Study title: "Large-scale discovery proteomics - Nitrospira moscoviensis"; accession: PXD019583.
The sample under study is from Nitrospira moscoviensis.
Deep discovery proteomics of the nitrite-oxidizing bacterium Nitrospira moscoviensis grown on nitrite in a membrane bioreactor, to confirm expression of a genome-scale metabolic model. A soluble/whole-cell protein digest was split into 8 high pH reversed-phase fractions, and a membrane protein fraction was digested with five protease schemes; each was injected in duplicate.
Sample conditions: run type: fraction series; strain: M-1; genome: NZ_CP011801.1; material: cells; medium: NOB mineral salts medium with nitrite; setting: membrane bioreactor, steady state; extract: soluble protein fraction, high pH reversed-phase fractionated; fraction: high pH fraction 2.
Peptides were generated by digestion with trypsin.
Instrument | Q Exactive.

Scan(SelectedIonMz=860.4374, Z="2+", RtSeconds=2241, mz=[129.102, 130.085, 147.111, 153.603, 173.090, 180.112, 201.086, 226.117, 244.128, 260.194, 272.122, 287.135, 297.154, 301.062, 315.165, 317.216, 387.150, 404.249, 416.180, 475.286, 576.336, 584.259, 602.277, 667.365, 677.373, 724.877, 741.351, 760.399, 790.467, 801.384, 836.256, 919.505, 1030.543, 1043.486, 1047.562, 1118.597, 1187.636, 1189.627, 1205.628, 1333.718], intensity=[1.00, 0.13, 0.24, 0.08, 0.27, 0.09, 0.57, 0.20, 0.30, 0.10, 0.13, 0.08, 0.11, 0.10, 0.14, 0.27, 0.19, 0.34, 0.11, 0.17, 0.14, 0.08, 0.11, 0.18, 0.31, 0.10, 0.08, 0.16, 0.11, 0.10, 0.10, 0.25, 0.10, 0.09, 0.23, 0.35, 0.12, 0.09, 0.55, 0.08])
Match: AEADKSAQEITTASGLK (confident)
Chemical formula: C71H122N20O29; Explained intensity: 88%; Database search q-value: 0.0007; From protein: Peptidyl-prolyl cis-trans isomerase (fbp, A0A0K2G7T4); Location: 27-43; Residues the ladder does not order: A1-E2
Fragment assignments: 147.111 y1, 260.194 y2, 317.216 y3, 404.249 y4, 475.286 y5, 576.336 y6, 677.373 y7, 790.467 y8, 919.505 y9, 1047.562 y10, 1118.597 y11, 1205.628 y12, 1333.718 y13, 667.365 y13^2, 724.877 y14^2, 760.399 y15^2, 201.086 b2, 272.122 b3, 387.150 b4, 602.277 b6, 801.384 b8, 1043.486 b10, 129.102 y1-18, 130.085 y1-17, 1030.543 y10-17, 1187.636 y12-18, 584.259 b6-18, 173.090 a2, 244.128 a3, 287.135 internal SAQ, 315.165 internal ADK